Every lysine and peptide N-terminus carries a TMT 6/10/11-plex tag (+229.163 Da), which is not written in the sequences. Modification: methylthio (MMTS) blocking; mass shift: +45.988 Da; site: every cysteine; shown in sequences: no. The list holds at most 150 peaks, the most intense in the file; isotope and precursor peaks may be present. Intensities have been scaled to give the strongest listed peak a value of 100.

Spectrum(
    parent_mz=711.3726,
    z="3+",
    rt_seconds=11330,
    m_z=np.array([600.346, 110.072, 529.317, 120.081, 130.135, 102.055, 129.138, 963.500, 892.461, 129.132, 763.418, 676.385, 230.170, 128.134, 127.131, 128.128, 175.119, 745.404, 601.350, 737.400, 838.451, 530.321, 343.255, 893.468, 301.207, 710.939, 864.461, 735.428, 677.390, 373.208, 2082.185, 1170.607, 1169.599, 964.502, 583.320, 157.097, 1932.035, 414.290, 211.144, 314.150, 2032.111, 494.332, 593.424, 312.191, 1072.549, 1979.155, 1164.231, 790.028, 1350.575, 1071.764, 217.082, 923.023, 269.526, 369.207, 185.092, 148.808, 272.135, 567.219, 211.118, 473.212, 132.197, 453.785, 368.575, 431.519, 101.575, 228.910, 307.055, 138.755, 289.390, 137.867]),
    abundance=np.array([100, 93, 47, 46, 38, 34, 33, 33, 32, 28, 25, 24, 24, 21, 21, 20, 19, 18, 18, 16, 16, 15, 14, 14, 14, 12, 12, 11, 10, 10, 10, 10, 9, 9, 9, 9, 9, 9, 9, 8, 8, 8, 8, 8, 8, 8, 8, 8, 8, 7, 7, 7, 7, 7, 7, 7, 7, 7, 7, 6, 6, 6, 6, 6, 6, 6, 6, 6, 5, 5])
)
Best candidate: ALDFSEAPSFTHPLTNR
Confidence: confident
Modifications: only the fixed ones | Calculated mass: 2131.0901 Da | Cleavages seen: 12 of 16 | Species: Oryctolagus cuniculus | Measured neutral mass: 2131.096 Da | Stretches of unproven order: S9-F10, P13-N16
Explained peaks: immonium E at 102.055 | immonium H at 110.072 | immonium F at 120.081 | reporter ion at 127.131 | reporter ion at 128.128 | reporter ion at 128.134 | reporter ion at 129.132 | reporter ion at 129.138 | reporter ion at 130.135 | internal-PS-CO at 157.097 | y1 at 175.119 | internal-PS at 185.092 | internal-PL at 211.144 | internal-SE at 217.082 | whole tag at 230.170 | y2-NH3 at 272.135 | b1 at 301.207 | internal-PLT at 312.191 | y6++ at 369.207 | b2 at 414.290 | internal-SFTH at 473.212 | b3 at 529.317 | b3 isotope at 530.321 | y5-NH3 at 583.320 | y5 at 600.346 | y5 isotope at 601.350 | b4 at 676.385 | b4 isotope at 677.390 | y6 at 737.400 | b5-H2O at 745.404 | b5 at 763.418 | y7 at 838.451 | a6 at 864.461 | b6 at 892.461 | b6 isotope at 893.468 | b7 at 963.500 | b7 isotope at 964.502 | y9 at 1072.549 | y10 at 1169.599 | y10 isotope at 1170.607

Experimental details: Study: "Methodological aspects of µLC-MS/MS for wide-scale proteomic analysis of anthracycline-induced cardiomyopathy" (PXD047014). The sample is from Oryctolagus cuniculus. Sample conditions: strain: New Zealand White; material: left ventricular myocardium; tmt channels: daunorubicin-treated and saline control, 3 animals each. The peptides come from proteins digested with trypsin. Instrument used: Q Exactive. Fragmentation used: HCD.